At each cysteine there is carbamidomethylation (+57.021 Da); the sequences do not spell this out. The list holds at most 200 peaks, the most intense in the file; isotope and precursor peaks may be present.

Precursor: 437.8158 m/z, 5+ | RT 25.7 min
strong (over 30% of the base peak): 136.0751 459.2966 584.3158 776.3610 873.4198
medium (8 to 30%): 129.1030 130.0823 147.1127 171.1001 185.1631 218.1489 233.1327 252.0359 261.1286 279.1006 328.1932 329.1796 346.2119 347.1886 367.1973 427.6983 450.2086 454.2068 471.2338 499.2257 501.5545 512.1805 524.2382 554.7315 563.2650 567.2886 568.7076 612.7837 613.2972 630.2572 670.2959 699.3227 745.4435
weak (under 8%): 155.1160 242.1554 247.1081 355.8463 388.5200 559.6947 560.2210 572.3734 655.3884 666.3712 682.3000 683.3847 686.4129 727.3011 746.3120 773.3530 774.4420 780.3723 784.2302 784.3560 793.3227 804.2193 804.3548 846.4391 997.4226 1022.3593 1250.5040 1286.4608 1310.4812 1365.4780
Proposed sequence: QRGELVYDVQSHDCHITK
Certainty: 0.99
Runners-up: none
Precursor error: +2.0 ppm; Share of listed intensity explained: 26%; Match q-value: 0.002; Protein match: Moubatin (Q04669); Location: 105-122; Organism: Ornithodoros moubata; Observed mass: 2184.043 Da; Stretches of unproven order: Q1-E4, S11-H12, D13-T17
What each peak is:
* 129.1030 = y1-18
* 136.0751 = imm Y
* 147.1127 = y1
* 454.2068 = b4-17
* 471.2338 = b4
* 499.2257 = y8(2+)
* 501.5545 = y12(3+)
* 554.7315 = y9-17(2+)
* 563.2650 = y9(2+)
* 567.2886 = b5-17
* 584.3158 = b5
* 612.7837 = y10(2+)
* 670.2959 = y11(2+)
* 683.3847 = b6
* 773.3530 = y6
* 846.4391 = b7

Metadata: Sample: Ornithodoros moubata. Proteolytic enzyme: trypsin. Which instrument? TripleTOF 6600.